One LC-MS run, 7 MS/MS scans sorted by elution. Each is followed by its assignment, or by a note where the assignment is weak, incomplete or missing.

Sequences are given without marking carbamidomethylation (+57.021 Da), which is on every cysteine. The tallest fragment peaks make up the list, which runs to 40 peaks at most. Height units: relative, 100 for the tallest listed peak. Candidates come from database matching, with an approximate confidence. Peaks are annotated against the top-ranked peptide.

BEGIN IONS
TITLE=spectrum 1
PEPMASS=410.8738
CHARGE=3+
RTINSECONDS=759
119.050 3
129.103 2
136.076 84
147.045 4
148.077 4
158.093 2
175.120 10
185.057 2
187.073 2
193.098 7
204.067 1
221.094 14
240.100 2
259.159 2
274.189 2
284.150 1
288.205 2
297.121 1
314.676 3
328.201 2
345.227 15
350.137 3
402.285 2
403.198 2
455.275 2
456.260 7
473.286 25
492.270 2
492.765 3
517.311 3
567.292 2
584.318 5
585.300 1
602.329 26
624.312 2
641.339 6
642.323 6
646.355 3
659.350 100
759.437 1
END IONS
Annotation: 175.12 is y1+, 274.19 is y2+, 402.29 is y3+, 517.31 is y4+, 259.16 is y4++, 646.36 is y5+, 759.44 is y6+, 158.09 is y1-NH3+, 314.68 is y5-H2O++, 492.27 is y8-H2O++, 492.77 is y8-NH3++
Match: DNQNLEDKVR
Match confidence: 90%
Looks chimeric with: YGEQGLR/2 at m/z 411.71, with 221.09 is b2+, 288.21 is y2+, 345.23 is y3+, 350.14 is b3+, 473.29 is y4+, 602.33 is y5+, 659.35 is y6+

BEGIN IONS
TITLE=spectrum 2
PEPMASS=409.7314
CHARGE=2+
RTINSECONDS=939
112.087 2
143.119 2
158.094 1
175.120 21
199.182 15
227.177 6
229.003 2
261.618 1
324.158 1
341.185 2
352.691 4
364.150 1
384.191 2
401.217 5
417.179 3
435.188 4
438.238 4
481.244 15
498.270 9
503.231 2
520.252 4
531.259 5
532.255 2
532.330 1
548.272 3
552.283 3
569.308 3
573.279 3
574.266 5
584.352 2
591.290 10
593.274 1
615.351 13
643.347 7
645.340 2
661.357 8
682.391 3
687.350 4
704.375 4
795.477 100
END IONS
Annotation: 175.12 is y1+, 531.26 is b5+, 158.09 is y1-NH3+, 401.22 is parent-NH3++, 112.09 is R-NH3 immonium
Match: KMEAAIR
Match confidence: 45%
Close rivals: QPASFIR - 5%
More than one sequence is compatible with the scan.

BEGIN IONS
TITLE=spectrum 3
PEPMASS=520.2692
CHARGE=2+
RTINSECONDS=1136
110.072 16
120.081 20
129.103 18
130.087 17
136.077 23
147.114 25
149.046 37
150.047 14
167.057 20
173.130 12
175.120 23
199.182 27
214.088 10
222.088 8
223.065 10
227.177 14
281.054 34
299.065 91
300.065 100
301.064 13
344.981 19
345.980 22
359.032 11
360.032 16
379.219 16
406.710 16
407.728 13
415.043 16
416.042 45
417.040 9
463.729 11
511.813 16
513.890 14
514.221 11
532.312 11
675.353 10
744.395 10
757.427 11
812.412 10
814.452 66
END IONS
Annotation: 147.11 is y1+, 675.35 is y5+, 812.41 is y6+, 406.71 is y6++, 463.73 is y7++, 129.10 is y1-H2O+, 130.09 is y1-NH3+, 110.07 is H immonium
Match: LNHNDWIK
Match confidence: 90%

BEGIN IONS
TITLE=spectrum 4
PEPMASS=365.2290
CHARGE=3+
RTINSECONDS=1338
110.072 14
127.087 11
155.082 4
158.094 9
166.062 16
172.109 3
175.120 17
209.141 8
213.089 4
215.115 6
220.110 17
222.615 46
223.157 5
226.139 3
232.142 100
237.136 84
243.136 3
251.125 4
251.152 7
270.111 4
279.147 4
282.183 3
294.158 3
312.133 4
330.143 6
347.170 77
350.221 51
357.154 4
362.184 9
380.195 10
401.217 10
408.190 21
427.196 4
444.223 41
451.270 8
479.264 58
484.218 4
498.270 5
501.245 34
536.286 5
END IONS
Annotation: 175.12 is y1+, 243.14 is b2+, 158.09 is y1-NH3+, 110.07 is H immonium
Match: ELLHLVTLR
Match confidence: 75%

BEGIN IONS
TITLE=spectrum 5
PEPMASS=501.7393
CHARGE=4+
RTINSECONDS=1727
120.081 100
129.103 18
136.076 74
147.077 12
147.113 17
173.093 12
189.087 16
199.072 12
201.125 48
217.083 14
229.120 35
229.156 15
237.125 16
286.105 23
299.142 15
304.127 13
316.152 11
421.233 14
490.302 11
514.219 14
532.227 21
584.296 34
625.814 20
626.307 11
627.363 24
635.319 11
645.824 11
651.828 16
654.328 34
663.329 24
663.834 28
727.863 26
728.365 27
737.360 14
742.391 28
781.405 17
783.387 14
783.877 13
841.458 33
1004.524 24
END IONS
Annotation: 147.11 is y1+, 490.30 is y4+, 627.36 is y5+, 742.39 is y6+, 841.46 is y7+, 421.23 is y7++, 1004.52 is y8+, 584.30 is y9++, 663.33 is y11++, 229.12 is b2+, 316.15 is b3+, 532.23 is b5+, 129.10 is y1-H2O+, 625.81 is y10-H2O++, 626.31 is y10-NH3++, 654.33 is y11-H2O++, 727.86 is y12-H2O++, 514.22 is b5-H2O+, 201.13 is a2+, 189.09 is int(ES-CO), 199.07 is int(ES-H2O), 217.08 is int(ES), 120.08 is F immonium, 136.08 is Y immonium, 663.83 is y11++ M+1, 728.37 is y12-H2O++ M+1
Match: VESSEFGTYYVDHTNKK
Match confidence: 99%

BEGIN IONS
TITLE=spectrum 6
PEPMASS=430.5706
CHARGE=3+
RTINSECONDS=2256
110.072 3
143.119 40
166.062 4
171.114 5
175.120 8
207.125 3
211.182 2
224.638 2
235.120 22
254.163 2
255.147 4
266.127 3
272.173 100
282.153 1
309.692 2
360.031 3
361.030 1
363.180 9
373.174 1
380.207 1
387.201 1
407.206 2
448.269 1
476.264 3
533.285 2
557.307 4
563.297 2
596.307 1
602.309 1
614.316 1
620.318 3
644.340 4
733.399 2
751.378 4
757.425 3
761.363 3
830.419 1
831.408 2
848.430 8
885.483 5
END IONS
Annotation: 175.12 is y1+, 272.17 is y2+, 387.20 is y3+, 557.31 is y5+, 644.34 is y6+, 757.43 is y7+, 885.48 is y8+, 171.11 is b2+, 533.29 is b5+, 733.40 is b7+, 254.16 is y2-H2O+, 255.15 is y2-NH3+, 143.12 is a2+, 207.13 is int(PH-CO), 235.12 is int(PH), 266.13 is int(HQ), 363.18 is int(PHQ), 373.17 is int(SGLD), 476.26 is int(LPHQ), 563.30 is int(PHQLS), 620.32 is int(PHQLSG), 110.07 is H immonium
Match: GLPHQLSGLDPR
Match confidence: 99%

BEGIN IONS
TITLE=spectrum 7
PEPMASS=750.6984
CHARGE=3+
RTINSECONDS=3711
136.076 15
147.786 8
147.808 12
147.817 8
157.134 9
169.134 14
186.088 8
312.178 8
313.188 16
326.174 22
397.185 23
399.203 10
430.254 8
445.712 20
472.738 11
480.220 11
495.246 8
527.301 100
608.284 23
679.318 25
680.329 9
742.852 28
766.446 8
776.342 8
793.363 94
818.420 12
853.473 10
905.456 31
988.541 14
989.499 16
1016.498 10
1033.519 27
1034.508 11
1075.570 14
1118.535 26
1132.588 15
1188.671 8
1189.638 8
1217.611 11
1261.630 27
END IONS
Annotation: 430.25 is y3+, 527.30 is y4+, 818.42 is y6+, 905.46 is y7+, 1033.52 is y8+, 1132.59 is y9+, 1261.63 is y10+, 480.22 is b5+, 608.28 is b6+, 679.32 is b7+, 793.36 is b8+, 397.19 is b8++, 445.71 is b9++, 495.25 is b10++, 1118.54 is b11+, 1217.61 is b12+, 1016.50 is y8-NH3+, 776.34 is b8-NH3+, 186.09 is int(AN), 313.19 is int(LQA), 326.17 is int(PVE), 136.08 is Y immonium
Match: HDGGLQANPVEVQSYQPPWK
Match confidence: 90%

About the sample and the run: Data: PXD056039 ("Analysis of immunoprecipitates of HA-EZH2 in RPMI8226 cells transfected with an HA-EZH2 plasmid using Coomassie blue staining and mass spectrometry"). Species sampled: Homo sapiens. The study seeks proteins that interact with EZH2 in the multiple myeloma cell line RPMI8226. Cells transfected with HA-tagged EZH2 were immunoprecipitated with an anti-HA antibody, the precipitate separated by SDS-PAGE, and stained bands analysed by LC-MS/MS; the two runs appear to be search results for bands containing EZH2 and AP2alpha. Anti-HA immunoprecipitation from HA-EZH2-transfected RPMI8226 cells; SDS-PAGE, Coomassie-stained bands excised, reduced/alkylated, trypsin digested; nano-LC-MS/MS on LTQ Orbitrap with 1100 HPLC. The enzyme used for digestion was trypsin. Data were collected with HCD fragmentation on LTQ Orbitrap.